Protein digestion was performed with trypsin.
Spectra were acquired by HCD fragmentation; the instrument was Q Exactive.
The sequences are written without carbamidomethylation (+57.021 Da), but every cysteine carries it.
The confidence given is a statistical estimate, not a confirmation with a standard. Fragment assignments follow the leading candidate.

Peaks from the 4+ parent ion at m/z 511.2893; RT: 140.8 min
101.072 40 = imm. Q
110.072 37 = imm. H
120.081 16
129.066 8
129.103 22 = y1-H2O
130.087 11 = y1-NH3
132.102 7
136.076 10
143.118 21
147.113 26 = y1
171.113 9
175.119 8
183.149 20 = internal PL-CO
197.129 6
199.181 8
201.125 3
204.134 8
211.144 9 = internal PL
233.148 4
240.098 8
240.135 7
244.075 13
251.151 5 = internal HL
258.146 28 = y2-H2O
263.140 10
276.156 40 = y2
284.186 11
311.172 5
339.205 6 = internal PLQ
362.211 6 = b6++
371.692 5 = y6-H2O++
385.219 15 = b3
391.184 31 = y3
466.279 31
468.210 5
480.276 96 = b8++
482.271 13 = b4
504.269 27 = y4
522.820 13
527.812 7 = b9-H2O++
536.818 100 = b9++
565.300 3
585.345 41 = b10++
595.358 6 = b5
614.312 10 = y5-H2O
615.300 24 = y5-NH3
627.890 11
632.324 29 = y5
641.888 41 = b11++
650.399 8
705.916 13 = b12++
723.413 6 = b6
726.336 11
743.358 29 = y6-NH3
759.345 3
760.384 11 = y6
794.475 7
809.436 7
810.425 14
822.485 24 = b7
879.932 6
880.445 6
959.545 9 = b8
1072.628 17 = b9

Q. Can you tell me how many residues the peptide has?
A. It has 17 residues.

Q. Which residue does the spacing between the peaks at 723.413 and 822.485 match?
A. Observed 99.072, residue mass 99.068, matched to valine (V).

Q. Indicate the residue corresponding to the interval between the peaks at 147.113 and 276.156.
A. The spacing of 129.043 matches glutamate (E), whose residue mass is 129.043.

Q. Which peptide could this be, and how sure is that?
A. {"LRDPLQVHLPIQQIDEK": "almost certain, 99%"}

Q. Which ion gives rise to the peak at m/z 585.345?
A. You are looking at b10++ at m/z 585.345, which corresponds to the first 10 residues (LRDPLQVHLP), charge 2+.

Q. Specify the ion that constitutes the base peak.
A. Identity of m/z 536.818: b9++ - the first 9 residues (LRDPLQVHL), charge 2+.

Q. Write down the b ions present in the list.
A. b3, b4, b5, b6, b7, b8, b9, b10, b11 and b12.